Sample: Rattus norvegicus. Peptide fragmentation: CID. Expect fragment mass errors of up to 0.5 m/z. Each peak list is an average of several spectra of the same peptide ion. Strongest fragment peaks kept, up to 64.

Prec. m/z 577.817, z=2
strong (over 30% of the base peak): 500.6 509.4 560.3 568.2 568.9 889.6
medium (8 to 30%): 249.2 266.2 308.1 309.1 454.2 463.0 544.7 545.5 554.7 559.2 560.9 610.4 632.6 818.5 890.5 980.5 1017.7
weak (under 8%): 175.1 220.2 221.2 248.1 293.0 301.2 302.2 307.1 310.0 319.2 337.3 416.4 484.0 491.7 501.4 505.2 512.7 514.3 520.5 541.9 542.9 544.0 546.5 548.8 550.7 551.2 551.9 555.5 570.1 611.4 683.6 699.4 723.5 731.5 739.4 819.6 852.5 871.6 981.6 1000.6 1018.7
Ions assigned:
y1: 175.1
b2-NH3: 249.2
b2: 266.2
b3-H2O: 319.2
b3: 337.3
y3: 416.4
y9-H2O²⁺: 500.6
y9²⁺: 509.4
y4: 545.5
y4 isotope: 546.5
prec-H2O²⁺: 568.9
b6: 610.4
b6 isotope: 611.4
y5: 632.6
y6: 731.5
b7: 739.4
y7: 818.5
y7 isotope: 819.6
b8: 852.5
y8-H2O: 871.6
y8: 889.6
y8 isotope: 890.5
b9: 980.5
b9 isotope: 981.6
y9-NH3: 1000.6
y9: 1017.7
y9 isotope: 1018.7
Plausible peptides: {"HQASVSELKR": "99%"}
Modifications: none
Elemental formula: C48H83N17O16
Share of listed intensity explained: 58%
Bonds covered: 9 of 9
Residues whose order the peaks leave open: none